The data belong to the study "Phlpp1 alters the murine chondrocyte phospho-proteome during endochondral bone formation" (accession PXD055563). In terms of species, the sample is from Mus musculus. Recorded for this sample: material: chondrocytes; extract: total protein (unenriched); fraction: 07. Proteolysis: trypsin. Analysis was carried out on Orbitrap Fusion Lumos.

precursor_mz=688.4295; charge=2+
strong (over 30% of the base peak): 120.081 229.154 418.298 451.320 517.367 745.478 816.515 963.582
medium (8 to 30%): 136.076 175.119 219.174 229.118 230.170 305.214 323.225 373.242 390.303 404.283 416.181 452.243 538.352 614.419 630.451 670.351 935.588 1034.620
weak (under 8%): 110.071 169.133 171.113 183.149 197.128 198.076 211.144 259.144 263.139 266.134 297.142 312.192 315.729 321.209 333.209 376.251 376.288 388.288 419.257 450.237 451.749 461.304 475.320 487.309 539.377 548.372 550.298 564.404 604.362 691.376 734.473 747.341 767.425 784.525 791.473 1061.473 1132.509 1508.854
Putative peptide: (+304.21)-LVLDAFALPL, very strong, 99%
Modifications: a TMTpro tag on the N-terminus | Formula: C61[13C]7H111N11[15N]2O16 | Precursor error: -0.2 ppm | Share of listed intensity explained: 58% | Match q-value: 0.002 | From protein: Exportin-2 (Cse1l, Q9ERK4) | Residues: 175-184 | Organism: Mus musculus | Specificity: one end was not made by the enzyme | Stretches of unproven order: P9-L10
Matched peaks: 229.154: y2 +PL | 418.298: b1 +(+304.21)-L | 517.367: b2 +V | 630.451: b3 +L | 745.478: b4 +D | 816.515: b5 +A | 963.582: b6 +F | 1034.620: b7 +A | 211.144: y2-18 | 390.303: a1 | 935.588: a6 | 229.118: int. LD | 120.081: imm F | 305.214: intact tag